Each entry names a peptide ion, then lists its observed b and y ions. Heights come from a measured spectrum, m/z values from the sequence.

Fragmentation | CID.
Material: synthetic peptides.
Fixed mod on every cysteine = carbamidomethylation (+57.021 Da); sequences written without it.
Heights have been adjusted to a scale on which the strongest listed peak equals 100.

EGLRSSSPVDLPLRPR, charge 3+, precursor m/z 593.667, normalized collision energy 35
175.119 1 y1
187.071 1 b2
271.182 1 y4++
272.148 4 b5++
272.172 4 y2
300.155 2 b3
315.664 1 b6++
319.708 9 y5++
359.180 1 b7++
376.250 100 y6++
407.706 1 b8++
428.273 1 y3
433.764 2 y7++
456.257 2 b4
483.298 1 y8++
514.754 3 b10++
541.357 6 y4
543.289 3 b5
571.296 6 b11++
575.341 21 y10++
619.822 4 b12++
630.321 2 b6
638.410 7 y5
662.373 8 y12++
676.364 2 b13++
717.353 5 b7
751.494 3 y6
754.415 5 b14++
796.965 2 y14++
802.941 3 b15++
814.405 1 b8
825.476 3 y15++
866.521 2 y7
913.474 2 b9
965.589 1 y8
1028.501 39 b10
1062.642 1 y9
1141.585 1 b11
1149.674 1 y10
1236.706 1 y11
1351.722 1 b13

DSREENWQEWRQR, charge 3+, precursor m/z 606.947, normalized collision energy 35
175.119 6 y1
180.087 1 b3++
203.066 1 b2
230.143 2 y3++
244.609 4 b4++
303.178 12 y2
309.130 2 b5++
359.167 7 b3
366.151 1 b6++
387.704 8 y5++
459.191 15 b7++
459.279 15 y3
488.210 9 b4
523.220 5 b8++
544.773 19 y7++
587.742 19 b9++
601.794 1 y8++
617.253 24 b5
645.358 14 y4
666.316 54 y9++
680.781 3 b10++
730.837 48 y10++
731.295 100 b6
758.832 40 b11++
774.401 31 y5
808.887 17 y11++
822.861 37 b12++
852.404 1 y12++
902.459 2 y6
917.375 13 b7
1045.433 6 b8
1088.538 1 y7
1174.476 22 b9
1202.581 1 y8
1331.624 1 y9
1360.555 1 b10

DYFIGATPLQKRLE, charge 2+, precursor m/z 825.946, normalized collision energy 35
261.145 1 y2
279.098 13 b2
417.246 10 y3
426.166 23 b3
442.272 6 y7++
492.795 3 y8++
528.314 2 y9++
539.250 4 b4
545.341 13 y4
556.825 21 y10++
596.271 5 b5
613.367 29 y11++
667.309 8 b6
673.399 8 y5
686.901 31 y12++
695.878 14 b12++
752.420 15 b13++
768.356 55 b7
768.433 55 y13++
786.483 5 y6
865.409 2 b8
883.536 100 y7
978.493 1 b9
984.584 42 y8
1055.621 21 y9
1106.552 1 b10
1112.642 94 y10
1225.726 16 y11
1234.647 1 b11
1372.795 2 y12
1390.748 1 b12

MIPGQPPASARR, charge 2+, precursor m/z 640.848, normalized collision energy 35
245.132 1 b2
329.193 2 y6++
331.220 1 y2
342.185 1 b3
377.720 10 y7++
399.206 1 b4
402.257 1 y3
441.749 1 y8++
470.260 1 y9++
489.289 2 y4
518.786 100 y10++
527.265 2 b5
553.792 1 b11++
560.326 1 y5
575.328 4 y11++
624.317 3 b6
657.379 2 y6
721.370 1 b7
754.432 18 y7
792.407 1 b8
879.439 1 b9
882.490 1 y8
939.512 1 y9
950.476 1 b10
1036.565 6 y10
1106.578 4 b11

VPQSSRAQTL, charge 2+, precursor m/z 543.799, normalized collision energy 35
197.128 3 b2
233.150 5 y2
325.187 1 b3
328.180 1 b6++
338.193 1 y6++
361.208 1 y3
412.219 1 b4
427.728 8 b8++
432.245 1 y4
445.738 4 y8++
478.251 28 b9++
494.265 100 y9++
499.251 1 b5
588.346 2 y5
655.352 2 b6
675.378 4 y6
726.389 3 b7
762.410 13 y7
854.448 8 b8
890.469 11 y8
955.496 5 b9
987.522 2 y9

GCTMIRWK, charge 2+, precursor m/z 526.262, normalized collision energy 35
218.059 19 b2
319.107 15 b3
333.192 17 y2
360.170 1 b6++
367.213 4 y5++
417.736 48 y6++
450.148 9 b4
453.210 1 b7++
489.293 62 y3
497.752 10 y7++
563.232 4 b5
602.377 59 y4
719.333 35 b6
733.418 67 y5
834.465 100 y6
905.412 28 b7

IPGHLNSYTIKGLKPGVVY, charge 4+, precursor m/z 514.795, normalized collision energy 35
182.081 35 y1
203.116 1 b4++
211.144 6 b2
259.658 2 b5++
268.166 1 b3
281.150 9 y2
316.679 5 b6++
358.562 1 y10+++
360.195 6 b7++
380.218 1 y3
392.245 2 y11+++
405.224 15 b4
416.750 18 y8++
427.903 16 b12+++
437.239 4 y4
441.727 15 b8++
465.598 43 b13+++
475.610 2 y13+++
480.797 10 y9++
492.251 17 b9++
508.296 1 b14+++
518.309 1 b5
534.292 7 y5
537.340 4 y10++
540.647 5 b15+++
548.793 6 b10++
551.319 14 y15+++
559.654 2 b16+++
587.863 38 y11++
592.677 32 b17+++
597.005 49 y16+++
612.840 7 b11++
616.012 50 y17+++
632.352 100 b6
641.351 16 b12++
662.387 8 y6
669.395 12 y12++
697.893 65 b13++
712.911 30 y13++
719.383 5 b7
761.941 10 b14++
769.932 17 y14++
775.471 3 y7
810.467 1 b15++
826.475 14 y15++
832.493 37 y8
838.978 1 b16++
882.447 14 b8
888.512 2 b17++
895.004 6 y16++
923.515 2 y17++
960.588 4 y9
983.495 13 b9
1073.672 1 y10
1096.579 9 b10
1281.695 1 b12

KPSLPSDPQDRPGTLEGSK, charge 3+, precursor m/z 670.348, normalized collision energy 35
210.608 1 y4++
226.155 1 b2
234.145 1 y2
262.166 1 b5++
267.150 1 y5++
291.166 1 y3
313.187 1 b3
346.185 1 y7++
363.195 1 b7++
394.711 1 y8++
420.209 1 y4
426.271 2 b4
472.762 2 y9++
523.324 1 b5
530.275 1 y10++
533.264 1 b10++
533.293 1 y5
594.304 1 y11++
610.356 1 b6
611.315 1 b11++
634.341 4 y6
642.831 100 y12++
659.841 1 b12++
688.352 1 b13++
691.362 1 y7
700.344 1 y13++
725.383 26 b7
738.876 1 b14++
743.860 1 y14++
788.415 1 y8
792.387 20 y15++
795.418 1 b15++
822.436 1 b8
848.929 4 y16++
859.939 3 b16++
888.450 1 b17++
931.966 3 b18++
940.971 15 y18++
944.516 2 y9
950.494 1 b9
1059.543 1 y10
1065.521 1 b10
1187.601 1 y11
1284.654 2 y12
1399.681 1 y13
1476.744 1 b14
1486.713 1 y14
1583.766 1 y15

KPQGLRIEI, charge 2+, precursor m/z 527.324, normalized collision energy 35
206.121 1 b4++
226.155 17 b2
261.145 1 y2
262.663 1 b5++
322.211 1 y5++
340.714 5 b6++
354.214 3 b3
374.229 2 y3
411.235 1 b4
414.751 3 y7++
463.277 100 y8++
524.319 1 b5
530.330 3 y4
643.414 3 y5
680.420 5 b6
700.435 48 y6
793.504 1 b7
828.494 33 y7
922.547 1 b8
925.547 66 y8

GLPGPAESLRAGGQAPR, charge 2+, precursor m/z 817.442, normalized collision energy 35
268.166 1 b3
272.172 5 y2
325.187 2 b4
343.209 2 y3
422.240 1 b5
463.270 4 y9++
471.267 3 y4
493.277 1 b6
506.786 32 y10++
525.291 2 b11++
528.289 4 y5
571.307 3 y11++
582.312 1 b13++
585.310 12 y6
622.320 5 b7
655.352 10 y13++
656.347 27 y7
681.860 1 b15++
683.863 3 y14++
730.386 3 b16++
732.389 100 y15++
788.931 5 y16++
822.436 1 b9
978.537 8 b10
1012.565 4 y10
1049.574 2 b11
1106.595 3 b12
1141.607 2 y11
1163.617 3 b13
1212.644 1 y12
1291.675 6 b14
1309.697 3 y13
1362.712 10 b15
1366.719 2 y14
1459.765 4 b16
1463.771 1 y15

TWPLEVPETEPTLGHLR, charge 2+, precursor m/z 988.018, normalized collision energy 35
288.134 1 b2
288.203 1 y2
385.187 1 b3
425.262 1 y3
482.283 2 y4
498.271 1 b4
512.283 1 y9++
595.367 1 y5
625.330 2 y11++
627.314 3 b5
674.865 2 y12++
696.415 1 y6
726.382 15 b6
739.386 2 y13++
793.468 13 y7
823.435 1 b7
844.420 88 b15++
844.454 88 y15++
900.962 1 b16++
922.510 4 y8
937.494 2 y16++
952.477 1 b8
1023.558 3 y9
1053.525 1 b9
1152.601 2 y10
1182.568 2 b10
1249.654 100 y11
1279.620 1 b11
1348.722 13 y12
1380.668 1 b12
1477.765 4 y13
1493.752 1 b13
1550.774 1 b14
1590.849 1 y14
1687.833 3 b15
1687.901 3 y15
1800.917 1 b16

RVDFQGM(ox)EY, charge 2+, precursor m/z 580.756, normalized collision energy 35
182.081 17 y1
256.177 6 b2
259.640 1 b4++
311.124 21 y2
323.669 1 b5++
352.180 2 b6++
371.204 20 b3
425.697 17 b7++
458.159 16 y3
490.219 81 b8++
515.181 51 y4
518.272 27 b4
643.239 17 y5
646.331 100 b5
703.352 19 b6
790.308 15 y6
850.388 77 b7
905.335 6 y7
979.430 71 b8
1004.403 1 y8

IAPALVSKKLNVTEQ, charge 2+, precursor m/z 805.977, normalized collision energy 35
276.119 1 y2
282.181 5 b3
353.218 7 b4
377.167 3 y3
416.232 1 y7++
454.800 1 b9++
466.302 5 b5
476.235 2 y4
480.280 1 y8++
511.342 1 b10++
523.796 1 y9++
565.371 8 b6
568.364 1 b11++
573.330 1 y10++
590.278 3 y5
617.898 2 b12++
629.872 3 y11++
652.403 2 b7
665.390 1 y12++
668.422 2 b13++
703.362 2 y6
713.917 100 y13++
732.943 9 b14++
749.435 10 y14++
780.498 2 b8
831.457 8 y7
908.593 4 b9
959.552 6 y8
1021.677 8 b10
1046.584 19 y9
1135.720 4 b11
1145.652 13 y10
1234.788 11 b12
1258.737 3 y11
1329.774 1 y12
1335.836 2 b13
1426.826 2 y13
1464.878 1 b14
1497.864 1 y14